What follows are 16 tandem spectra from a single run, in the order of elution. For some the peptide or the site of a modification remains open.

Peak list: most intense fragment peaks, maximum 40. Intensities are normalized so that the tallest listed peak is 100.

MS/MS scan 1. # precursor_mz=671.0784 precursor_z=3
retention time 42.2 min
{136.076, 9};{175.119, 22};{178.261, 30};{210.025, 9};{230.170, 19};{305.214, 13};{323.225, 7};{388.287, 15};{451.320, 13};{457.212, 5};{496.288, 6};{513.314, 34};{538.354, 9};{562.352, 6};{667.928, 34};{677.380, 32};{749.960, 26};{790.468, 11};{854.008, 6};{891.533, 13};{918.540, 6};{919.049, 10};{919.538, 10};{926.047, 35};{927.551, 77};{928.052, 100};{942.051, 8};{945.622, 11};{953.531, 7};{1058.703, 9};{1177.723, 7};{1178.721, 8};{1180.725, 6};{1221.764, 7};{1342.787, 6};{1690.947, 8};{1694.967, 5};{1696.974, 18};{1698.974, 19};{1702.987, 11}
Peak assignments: [(136.076, "immonium Y"), (175.119, "y1"), (305.214, "whole tag"), (496.288, "y4-17"), (513.314, "y4"), (562.352, "b2"), (667.928, "y8^2+"), (677.380, "b3"), (749.960, "b7^2+"), (790.468, "b4"), (945.622, "y5"), (953.531, "b5"), (1058.703, "y6"), (1221.764, "y7")]
ID: K(tmtpro)EDLYLK(tmtpro)PIQR (fair); (tmtpro)-KEDLYLK(tmtpro)PIQR (speculative)
Same sequence; the site is what is uncertain.

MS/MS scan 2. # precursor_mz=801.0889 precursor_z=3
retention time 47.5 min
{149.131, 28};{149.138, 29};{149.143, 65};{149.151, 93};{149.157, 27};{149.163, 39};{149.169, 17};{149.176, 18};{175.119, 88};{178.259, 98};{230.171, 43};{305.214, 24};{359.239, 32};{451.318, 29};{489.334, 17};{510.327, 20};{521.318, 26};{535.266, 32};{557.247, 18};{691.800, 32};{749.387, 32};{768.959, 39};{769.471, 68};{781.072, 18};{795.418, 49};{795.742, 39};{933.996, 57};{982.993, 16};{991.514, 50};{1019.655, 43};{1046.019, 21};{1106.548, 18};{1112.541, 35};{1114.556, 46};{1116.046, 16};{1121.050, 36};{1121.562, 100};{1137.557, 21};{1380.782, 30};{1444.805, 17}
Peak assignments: [(175.119, "y1"), (305.214, "whole tag"), (359.239, "y3"), (510.327, "y6^2+"), (535.266, "b2"), (691.800, "b9^2+"), (749.387, "b4"), (795.418, "prec-17^3+"), (933.996, "y13^2+"), (982.993, "y14-17^2+"), (991.514, "y14^2+"), (1019.655, "y6")]
ID: (tmtpro)-DDTLHETEDVK(tmtpro)EAIR with a sodium ion in place of a proton (+21.982 Da) (unlocalised) (tentative)

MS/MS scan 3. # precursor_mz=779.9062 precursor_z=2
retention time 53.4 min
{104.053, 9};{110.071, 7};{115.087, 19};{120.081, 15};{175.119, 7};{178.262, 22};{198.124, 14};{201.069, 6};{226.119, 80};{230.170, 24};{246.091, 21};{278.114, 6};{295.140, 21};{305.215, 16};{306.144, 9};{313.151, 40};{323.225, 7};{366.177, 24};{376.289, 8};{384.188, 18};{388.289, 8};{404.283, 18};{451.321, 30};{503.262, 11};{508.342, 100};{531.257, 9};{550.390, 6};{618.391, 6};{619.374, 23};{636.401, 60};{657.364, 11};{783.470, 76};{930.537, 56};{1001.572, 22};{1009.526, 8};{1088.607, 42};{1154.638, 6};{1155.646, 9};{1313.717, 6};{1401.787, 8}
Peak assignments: [(104.053, "immonium M"), (120.081, "immonium F"), (198.124, "internal PQ-28"), (226.119, "internal PQ"), (246.091, "b2"), (295.140, "internal PQS-18"), (305.215, "whole tag"), (306.144, "internal SAF"), (313.151, "internal PQS"), (384.188, "internal PQSA"), (451.321, "y1"), (508.342, "y2"), (531.257, "internal PQSAF"), (618.391, "y3-18"), (619.374, "y3-17"), (636.401, "y3"), (657.364, "y9^2+"), (783.470, "y4"), (930.537, "y5"), (1001.572, "y6"), (1088.607, "y7"), (1313.717, "y9")]
ID: MNPQSAFFQGK(tmtpro) (firm)
Error: +2.8 ppm | Cleavages seen: 8 of 10

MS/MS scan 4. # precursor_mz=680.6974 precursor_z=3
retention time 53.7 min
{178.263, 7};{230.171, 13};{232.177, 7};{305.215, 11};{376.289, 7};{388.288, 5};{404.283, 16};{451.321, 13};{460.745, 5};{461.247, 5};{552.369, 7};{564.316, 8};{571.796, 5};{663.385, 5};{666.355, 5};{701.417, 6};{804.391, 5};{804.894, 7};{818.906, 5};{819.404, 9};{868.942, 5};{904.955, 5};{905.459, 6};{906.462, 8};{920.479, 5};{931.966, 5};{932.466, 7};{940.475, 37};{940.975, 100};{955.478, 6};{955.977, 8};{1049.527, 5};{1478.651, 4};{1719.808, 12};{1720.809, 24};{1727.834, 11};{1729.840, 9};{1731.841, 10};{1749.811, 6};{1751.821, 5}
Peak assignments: -
ID: no peptide assigned

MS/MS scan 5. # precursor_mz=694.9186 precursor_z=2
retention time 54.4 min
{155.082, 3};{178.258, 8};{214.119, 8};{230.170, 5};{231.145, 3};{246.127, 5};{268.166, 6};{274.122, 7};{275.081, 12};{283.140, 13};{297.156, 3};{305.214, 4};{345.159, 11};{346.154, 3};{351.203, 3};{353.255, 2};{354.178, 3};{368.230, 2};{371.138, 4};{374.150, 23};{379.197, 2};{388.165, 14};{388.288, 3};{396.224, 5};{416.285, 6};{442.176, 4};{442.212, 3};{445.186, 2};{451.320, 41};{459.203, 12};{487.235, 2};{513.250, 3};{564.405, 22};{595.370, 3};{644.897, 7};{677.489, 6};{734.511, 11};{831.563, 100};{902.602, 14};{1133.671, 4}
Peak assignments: [(155.082, "internal PG"), (214.119, "b2"), (246.127, "internal C(cam)L-28"), (268.166, "internal PGL"), (274.122, "internal C(cam)L"), (275.081, "internal NC(cam)"), (305.214, "whole tag"), (345.159, "internal C(cam)LA"), (346.154, "a3"), (374.150, "b3"), (388.165, "internal NC(cam)L"), (416.285, "y5^2+"), (442.212, "internal C(cam)LAP"), (451.320, "y1"), (459.203, "internal NC(cam)LA"), (487.235, "b4"), (564.405, "y2"), (677.489, "y3"), (734.511, "y4"), (831.563, "y5"), (902.602, "y6")]
ID: VNC(cam)LAPGLIK(tmtpro) (firm)
Error: +3.2 ppm | Cleavages seen: 8 of 9

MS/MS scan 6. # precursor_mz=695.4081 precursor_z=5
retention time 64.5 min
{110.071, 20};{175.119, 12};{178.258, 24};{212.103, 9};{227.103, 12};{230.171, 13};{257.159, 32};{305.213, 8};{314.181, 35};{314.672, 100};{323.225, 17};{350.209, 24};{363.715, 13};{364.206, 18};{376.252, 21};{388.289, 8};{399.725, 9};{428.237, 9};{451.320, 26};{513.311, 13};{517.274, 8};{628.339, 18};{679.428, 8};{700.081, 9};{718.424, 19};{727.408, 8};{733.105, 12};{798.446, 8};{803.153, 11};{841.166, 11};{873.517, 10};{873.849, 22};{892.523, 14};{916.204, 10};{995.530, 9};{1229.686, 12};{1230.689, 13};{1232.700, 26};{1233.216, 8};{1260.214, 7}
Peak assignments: [(110.071, "immonium H"), (175.119, "y1"), (212.103, "internal GPG"), (227.103, "internal EP"), (257.159, "b2^2+"), (305.213, "whole tag"), (314.672, "b3^2+"), (364.206, "b4^2+"), (376.252, "b1"), (399.725, "b5^2+"), (428.237, "b6^2+"), (513.311, "b2"), (628.339, "b3"), (700.081, "y15^3+"), (718.424, "y12^2+"), (727.408, "b4"), (733.105, "y16^3+"), (798.446, "b5"), (803.153, "y18^3+"), (841.166, "y20^3+"), (873.517, "y21^3+"), (873.849, "y21^3+ 13C"), (892.523, "y22^3+"), (916.204, "y23^3+")]
ID: (tmtpro)-AHN(deam)VAGPGGPIVTK(tmtpro)EPVTVQEILQRPR (good)
Error: +6.6 ppm | Cleavages seen: 12 of 26

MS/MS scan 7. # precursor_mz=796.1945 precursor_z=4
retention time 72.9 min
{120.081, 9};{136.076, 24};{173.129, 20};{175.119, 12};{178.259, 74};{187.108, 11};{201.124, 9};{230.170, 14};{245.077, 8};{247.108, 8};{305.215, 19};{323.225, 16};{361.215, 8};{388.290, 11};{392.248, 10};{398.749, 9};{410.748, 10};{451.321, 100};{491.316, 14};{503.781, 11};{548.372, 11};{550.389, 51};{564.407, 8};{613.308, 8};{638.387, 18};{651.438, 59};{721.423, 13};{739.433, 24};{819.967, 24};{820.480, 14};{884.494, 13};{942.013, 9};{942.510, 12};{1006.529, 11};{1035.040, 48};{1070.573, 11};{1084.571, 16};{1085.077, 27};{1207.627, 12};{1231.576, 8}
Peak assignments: [(120.081, "immonium F"), (136.076, "immonium Y"), (173.129, "internal TV-28"), (201.124, "internal TV"), (245.077, "internal ED"), (305.215, "whole tag"), (392.248, "b1"), (451.321, "y1"), (491.316, "b2"), (550.389, "y2"), (638.387, "b3"), (651.438, "y3"), (721.423, "b4"), (819.967, "b10^2+"), (884.494, "b11^2+"), (942.013, "b12^2+"), (942.510, "b12^2+ 13C"), (1006.529, "b13^2+"), (1035.040, "b14^2+"), (1084.571, "b15^2+"), (1085.077, "b15^2+ 13C"), (1207.627, "b17-18^2+")]
ID: (tmtpro)-SVFT(-h2o)VEGAEK(tmtpro)EDEGVYTVTVK(tmtpro) (fair); (tmtpro)-SVFTVE(-h2o)GAEK(tmtpro)EDEGVYTVTVK(tmtpro) (speculative)
Same sequence; the site is what is uncertain.

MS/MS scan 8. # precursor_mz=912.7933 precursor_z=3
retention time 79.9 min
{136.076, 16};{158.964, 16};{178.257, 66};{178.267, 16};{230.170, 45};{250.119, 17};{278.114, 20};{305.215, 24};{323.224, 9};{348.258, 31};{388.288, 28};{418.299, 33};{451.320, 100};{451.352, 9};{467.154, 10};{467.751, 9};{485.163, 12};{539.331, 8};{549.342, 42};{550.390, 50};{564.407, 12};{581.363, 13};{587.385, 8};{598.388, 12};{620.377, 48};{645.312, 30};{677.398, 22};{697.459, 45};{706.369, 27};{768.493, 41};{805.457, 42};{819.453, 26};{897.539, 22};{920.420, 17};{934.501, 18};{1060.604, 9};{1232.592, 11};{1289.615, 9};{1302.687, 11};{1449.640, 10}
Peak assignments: [(136.076, "immonium Y"), (250.119, "internal NY-28"), (278.114, "internal NY"), (305.215, "whole tag"), (418.299, "b1"), (451.320, "y1"), (549.342, "b2"), (550.390, "y2"), (620.377, "b3"), (677.398, "b4"), (697.459, "y3"), (768.493, "y4"), (805.457, "b5"), (897.539, "y5"), (934.501, "b6"), (1060.604, "y6"), (1232.592, "b9"), (1289.615, "b10"), (1449.640, "b11")]
ID: (tmtpro)-LMAGQED(-h2o)SNGC(cam)INYEAFVK(tmtpro) (tentative); (tmtpro)-LMAGQEDS(-h2o)NGC(cam)INYEAFVK(tmtpro) (speculative)
Same sequence; the site is what is uncertain.

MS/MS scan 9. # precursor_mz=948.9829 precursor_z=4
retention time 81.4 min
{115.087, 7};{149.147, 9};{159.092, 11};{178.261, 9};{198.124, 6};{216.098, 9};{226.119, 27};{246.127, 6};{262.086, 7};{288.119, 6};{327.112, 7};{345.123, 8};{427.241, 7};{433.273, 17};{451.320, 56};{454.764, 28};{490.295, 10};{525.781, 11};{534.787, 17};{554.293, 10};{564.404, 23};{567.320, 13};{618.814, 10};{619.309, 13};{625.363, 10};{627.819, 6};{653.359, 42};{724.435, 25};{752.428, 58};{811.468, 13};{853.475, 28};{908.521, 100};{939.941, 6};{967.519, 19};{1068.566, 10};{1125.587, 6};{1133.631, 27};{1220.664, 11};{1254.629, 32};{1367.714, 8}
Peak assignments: [(159.092, "immonium W"), (198.124, "internal PQ-28"), (216.098, "internal TN"), (226.119, "internal PQ"), (262.086, "internal TC(cam)"), (288.119, "internal TGE"), (327.112, "internal PSC(cam)-18"), (345.123, "internal PSC(cam)"), (433.273, "b1"), (451.320, "y1"), (454.764, "y5^2+"), (490.295, "b2"), (564.404, "y2"), (567.320, "y7^2+"), (625.363, "a3"), (653.359, "b3"), (724.435, "y3"), (752.428, "b4"), (811.468, "y4"), (853.475, "b5"), (908.521, "y5"), (967.519, "b6"), (1068.566, "b7"), (1125.587, "b8"), (1133.631, "y7"), (1220.664, "y8"), (1254.629, "b9"), (1367.714, "b10")]
ID: (tmtpro)-QGYVTNTGEISGSITC(cam)LQNGWSPQPSC(cam)IK(tmtpro) selected as M+2 (tentative); (tmtpro)-QGYVTNTGEISGSITC(cam)LQN(deam)GWSPQPSC(cam)IK(tmtpro) selected as M+1 (tentative)
A deamidated peptide is hard to tell from a heavier isotope of the unmodified one.

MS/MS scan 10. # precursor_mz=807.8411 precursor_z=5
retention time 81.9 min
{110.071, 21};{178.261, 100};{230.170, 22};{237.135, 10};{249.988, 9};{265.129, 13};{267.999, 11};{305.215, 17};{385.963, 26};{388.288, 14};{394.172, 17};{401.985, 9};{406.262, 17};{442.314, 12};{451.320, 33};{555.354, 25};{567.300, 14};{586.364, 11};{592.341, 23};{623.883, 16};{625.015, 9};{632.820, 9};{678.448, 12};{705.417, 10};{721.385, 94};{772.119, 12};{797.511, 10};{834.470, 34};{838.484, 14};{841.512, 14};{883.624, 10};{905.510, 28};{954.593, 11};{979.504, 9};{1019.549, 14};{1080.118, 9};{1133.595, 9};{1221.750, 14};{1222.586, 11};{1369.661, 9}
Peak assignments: [(305.215, "whole tag"), (406.262, "b1"), (442.314, "y2^2+"), (451.320, "y1"), (586.364, "y6^3+"), (592.341, "b2"), (705.417, "y9^3+"), (721.385, "b3"), (772.119, "y11^3+"), (797.511, "y5^2+"), (834.470, "b4"), (838.484, "y13^3+"), (883.624, "y2"), (905.510, "b5"), (1019.549, "b6"), (1133.595, "b7")]
ID: (tmtpro)-TWELANNMQEAQSIDEIYK(tmtpro)YDK(tmtpro)K(tmtpro) selected as M+1 (good)
Cleavages seen: 14 of 22

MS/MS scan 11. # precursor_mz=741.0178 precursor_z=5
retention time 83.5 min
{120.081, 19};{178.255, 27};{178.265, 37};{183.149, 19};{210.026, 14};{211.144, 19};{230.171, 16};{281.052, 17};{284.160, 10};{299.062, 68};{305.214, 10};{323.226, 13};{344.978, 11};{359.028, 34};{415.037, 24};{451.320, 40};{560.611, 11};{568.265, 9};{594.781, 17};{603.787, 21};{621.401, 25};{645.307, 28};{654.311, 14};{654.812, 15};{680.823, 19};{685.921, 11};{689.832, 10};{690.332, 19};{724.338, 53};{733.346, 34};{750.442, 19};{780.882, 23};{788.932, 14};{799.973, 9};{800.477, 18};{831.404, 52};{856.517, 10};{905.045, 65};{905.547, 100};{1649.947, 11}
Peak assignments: [(120.081, "immonium F"), (183.149, "internal LP-28"), (211.144, "internal LP"), (305.214, "whole tag"), (451.320, "y1"), (568.265, "b7^2+"), (594.781, "b8-18^2+"), (603.787, "b8^2+"), (621.401, "y8^2+"), (645.307, "b9-18^2+"), (654.311, "b9^2+"), (654.812, "b9^2+ 13C"), (680.823, "b10-18^2+"), (685.921, "y9^2+"), (689.832, "b10^2+"), (690.332, "b10^2+ 13C"), (724.338, "b11-18^2+"), (733.346, "b11^2+"), (750.442, "y10^2+"), (780.882, "b12-18^2+"), (799.973, "y11^2+"), (800.477, "y11^2+ 13C"), (831.404, "b13-18^2+"), (856.517, "y12^2+"), (905.045, "y13^2+"), (905.547, "y13^2+ 13C")]
ID: (tmtpro)-NFHGQC(cam)SATASLTVLPLVEEPPREVVLK(tmtpro) selected as M+1 (good)
Cleavages seen: 12 of 27

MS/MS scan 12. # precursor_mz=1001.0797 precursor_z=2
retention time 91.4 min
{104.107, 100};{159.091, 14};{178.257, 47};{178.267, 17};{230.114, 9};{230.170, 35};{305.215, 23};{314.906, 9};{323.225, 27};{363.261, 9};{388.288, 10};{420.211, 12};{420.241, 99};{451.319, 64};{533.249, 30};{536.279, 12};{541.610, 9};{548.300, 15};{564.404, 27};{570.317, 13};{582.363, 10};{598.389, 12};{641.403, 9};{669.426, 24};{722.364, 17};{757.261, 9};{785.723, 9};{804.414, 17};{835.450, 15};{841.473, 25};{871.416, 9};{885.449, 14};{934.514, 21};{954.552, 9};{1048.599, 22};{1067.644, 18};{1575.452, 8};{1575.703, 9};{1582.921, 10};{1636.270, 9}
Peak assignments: [(305.215, "whole tag"), (420.241, "b1"), (451.319, "y1"), (548.300, "b2"), (598.389, "y2"), (669.426, "y3"), (722.364, "b4"), (835.450, "b5"), (841.473, "y5"), (934.514, "b6"), (954.552, "y6"), (1067.644, "y7")]
ID: (tmtpro)-N(deam)QSSLVLIGDAFK(tmtpro) (firm)
Error: +0.5 ppm | Cleavages seen: 10 of 12

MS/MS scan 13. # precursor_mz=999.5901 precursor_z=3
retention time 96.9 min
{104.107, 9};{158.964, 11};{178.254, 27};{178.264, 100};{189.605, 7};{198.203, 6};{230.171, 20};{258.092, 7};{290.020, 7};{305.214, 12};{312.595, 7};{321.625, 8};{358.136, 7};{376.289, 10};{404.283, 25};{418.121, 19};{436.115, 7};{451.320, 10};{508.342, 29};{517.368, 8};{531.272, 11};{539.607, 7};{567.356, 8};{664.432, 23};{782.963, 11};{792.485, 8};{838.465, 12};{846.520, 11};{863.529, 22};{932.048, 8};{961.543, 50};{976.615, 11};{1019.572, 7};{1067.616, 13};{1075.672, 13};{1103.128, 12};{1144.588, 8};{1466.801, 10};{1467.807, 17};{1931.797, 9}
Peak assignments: [(305.214, "whole tag"), (376.289, "a1"), (404.283, "b1"), (451.320, "y1"), (508.342, "y2"), (517.368, "b2"), (664.432, "y4"), (782.963, "b9^2+"), (792.485, "y5"), (846.520, "b5"), (863.529, "y6"), (961.543, "b12^2+"), (976.615, "y7"), (1067.616, "b14^2+"), (1075.672, "y8"), (1103.128, "b15^2+")]
ID: (tmtpro)-VISELNGK(tmtpro)N(deam)IEDVIAQGVGK(tmtpro) (tentative); (tmtpro)-VISELN(deam)GK(tmtpro)NIEDVIAQGVGK(tmtpro) (tentative)
Same sequence; the site is what is uncertain.

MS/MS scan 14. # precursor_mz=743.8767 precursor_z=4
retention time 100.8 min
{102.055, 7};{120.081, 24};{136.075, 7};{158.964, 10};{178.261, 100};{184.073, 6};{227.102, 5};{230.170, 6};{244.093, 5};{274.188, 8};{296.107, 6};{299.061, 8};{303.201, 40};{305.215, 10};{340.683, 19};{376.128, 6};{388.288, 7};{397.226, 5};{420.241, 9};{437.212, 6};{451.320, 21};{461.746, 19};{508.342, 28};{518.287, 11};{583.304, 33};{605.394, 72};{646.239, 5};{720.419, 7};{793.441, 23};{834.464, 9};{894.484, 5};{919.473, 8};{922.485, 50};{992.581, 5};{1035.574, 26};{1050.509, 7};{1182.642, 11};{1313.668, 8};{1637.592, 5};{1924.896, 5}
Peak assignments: [(102.055, "immonium E"), (120.081, "immonium F"), (136.075, "immonium Y"), (303.201, "y3^2+"), (305.215, "whole tag"), (376.128, "internal SQC(cam)"), (420.241, "b1"), (451.320, "y1"), (508.342, "y2"), (583.304, "b2"), (605.394, "y3"), (720.419, "y4"), (793.441, "b4"), (834.464, "y5"), (894.484, "a5"), (922.485, "b5"), (1035.574, "b6"), (1182.642, "b7")]
ID: (tmtpro)-DYPLELFM(ox)SQC(cam)YGNVNDPGK(tmtpro) selected as M+1 (good); (tmtpro)-DYPLELFM(ox)SQC(cam)YGN(deam)VNDPGK(tmtpro) (speculative)
A deamidated peptide is hard to tell from a heavier isotope of the unmodified one.
Cleavages seen: 11 of 19

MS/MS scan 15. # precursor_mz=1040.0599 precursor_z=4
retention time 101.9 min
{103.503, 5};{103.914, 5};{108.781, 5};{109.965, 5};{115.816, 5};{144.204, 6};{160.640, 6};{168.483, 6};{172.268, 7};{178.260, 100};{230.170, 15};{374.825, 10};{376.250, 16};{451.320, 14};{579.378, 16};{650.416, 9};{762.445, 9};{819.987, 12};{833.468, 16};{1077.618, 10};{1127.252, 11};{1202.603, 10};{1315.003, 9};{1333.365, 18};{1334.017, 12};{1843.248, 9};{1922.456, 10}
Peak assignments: [(376.250, "b1"), (451.320, "y1"), (579.378, "y3"), (650.416, "y4"), (819.987, "y10^2+"), (833.468, "b5"), (1077.618, "y8")]
ID: (tmtpro)-ALSEQINIFFDYSGRDLEDK(tmtpro)EGEIQAGAK(tmtpro) selected as M+1 (good); (tmtpro)-ALSEQIN(deam)IFFDYSGRDLEDK(tmtpro)EGEIQAGAK(tmtpro) (speculative)
A deamidated peptide is hard to tell from a heavier isotope of the unmodified one.
Cleavages seen: 7 of 28

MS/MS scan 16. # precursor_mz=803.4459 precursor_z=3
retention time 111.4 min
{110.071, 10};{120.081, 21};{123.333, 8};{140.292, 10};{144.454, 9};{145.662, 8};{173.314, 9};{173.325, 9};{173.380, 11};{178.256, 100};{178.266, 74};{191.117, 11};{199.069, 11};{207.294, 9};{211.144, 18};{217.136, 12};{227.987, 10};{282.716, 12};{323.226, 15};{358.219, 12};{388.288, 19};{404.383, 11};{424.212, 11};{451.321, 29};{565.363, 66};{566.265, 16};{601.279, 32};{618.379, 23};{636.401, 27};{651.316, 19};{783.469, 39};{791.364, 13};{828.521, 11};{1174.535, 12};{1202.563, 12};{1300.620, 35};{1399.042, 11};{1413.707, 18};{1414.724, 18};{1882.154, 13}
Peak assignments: [(120.081, "immonium F"), (217.136, "a2"), (451.321, "y1"), (565.363, "y2"), (601.279, "b10^2+"), (636.401, "y3"), (783.469, "y4"), (1300.620, "b11"), (1413.707, "b12")]
ID: MLQEDELRDAVLLVFANK(tmtpro) (good)
Error: +2.2 ppm | Cleavages seen: 7 of 17

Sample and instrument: The biological material was derived from Mus musculus. Conditions of this sample: material: heart. The protease used was trypsin. Instrument used: Orbitrap Fusion Lumos. Fragmentation used: HCD.